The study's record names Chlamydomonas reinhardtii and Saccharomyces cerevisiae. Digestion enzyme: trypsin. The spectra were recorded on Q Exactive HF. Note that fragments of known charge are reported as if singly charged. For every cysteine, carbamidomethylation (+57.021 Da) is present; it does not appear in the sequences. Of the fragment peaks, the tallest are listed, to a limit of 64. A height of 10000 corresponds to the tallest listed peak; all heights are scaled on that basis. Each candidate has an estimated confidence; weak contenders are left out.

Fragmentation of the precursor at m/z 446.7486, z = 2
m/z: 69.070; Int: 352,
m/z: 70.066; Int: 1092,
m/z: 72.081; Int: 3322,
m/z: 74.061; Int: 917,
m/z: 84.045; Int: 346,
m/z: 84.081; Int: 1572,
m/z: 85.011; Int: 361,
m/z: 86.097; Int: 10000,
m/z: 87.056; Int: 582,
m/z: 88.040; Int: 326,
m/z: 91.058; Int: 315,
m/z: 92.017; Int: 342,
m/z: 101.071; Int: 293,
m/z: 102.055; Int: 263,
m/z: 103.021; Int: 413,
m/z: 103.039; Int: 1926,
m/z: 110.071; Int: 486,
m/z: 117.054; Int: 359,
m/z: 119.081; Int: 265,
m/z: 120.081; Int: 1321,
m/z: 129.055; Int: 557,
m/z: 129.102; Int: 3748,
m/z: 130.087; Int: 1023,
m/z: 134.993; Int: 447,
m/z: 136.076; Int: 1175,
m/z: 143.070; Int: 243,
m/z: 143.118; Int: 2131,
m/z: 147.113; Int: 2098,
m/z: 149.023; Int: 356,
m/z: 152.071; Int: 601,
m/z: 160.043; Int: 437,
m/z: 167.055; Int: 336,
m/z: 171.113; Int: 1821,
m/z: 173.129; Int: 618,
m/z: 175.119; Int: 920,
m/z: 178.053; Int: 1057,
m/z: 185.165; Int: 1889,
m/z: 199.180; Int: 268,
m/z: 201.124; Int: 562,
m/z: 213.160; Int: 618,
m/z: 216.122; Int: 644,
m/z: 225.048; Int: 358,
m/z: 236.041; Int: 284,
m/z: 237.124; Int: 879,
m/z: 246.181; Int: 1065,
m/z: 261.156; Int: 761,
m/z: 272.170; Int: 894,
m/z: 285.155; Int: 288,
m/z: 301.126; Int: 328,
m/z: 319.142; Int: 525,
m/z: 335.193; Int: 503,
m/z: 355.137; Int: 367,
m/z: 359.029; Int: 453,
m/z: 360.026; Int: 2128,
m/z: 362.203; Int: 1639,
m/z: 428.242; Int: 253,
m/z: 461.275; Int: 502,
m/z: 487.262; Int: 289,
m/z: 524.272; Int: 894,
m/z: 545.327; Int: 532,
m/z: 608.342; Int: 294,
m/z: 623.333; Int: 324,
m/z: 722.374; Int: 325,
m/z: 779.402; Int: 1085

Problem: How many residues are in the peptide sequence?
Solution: It has 8 residues.

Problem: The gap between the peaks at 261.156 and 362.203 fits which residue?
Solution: The gap amounts to 101.047; the matching residue is threonine (T) at residue mass 101.048.

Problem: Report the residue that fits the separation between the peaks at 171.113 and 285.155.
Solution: It works out to 114.042, which fits asparagine (N) (residue mass 114.043).

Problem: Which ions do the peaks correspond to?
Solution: y1 147.113, y2 261.156, y3 362.203, y4 461.275, y5 608.342, y6 722.374, y7 779.402, b2 171.113, b3 285.155, y1-H2O 129.102, y1-NH3 130.087, a2 143.118, int(VT-CO) 173.129, int(VT) 201.124, int(GNF) 319.142, V immonium 72.081, T immonium 74.061, K-NH3 immonium 84.081, L/I immonium 86.097, N immonium 87.056, F immonium 120.081

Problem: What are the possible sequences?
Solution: IGNFVTNK
Assignment confidence: 99%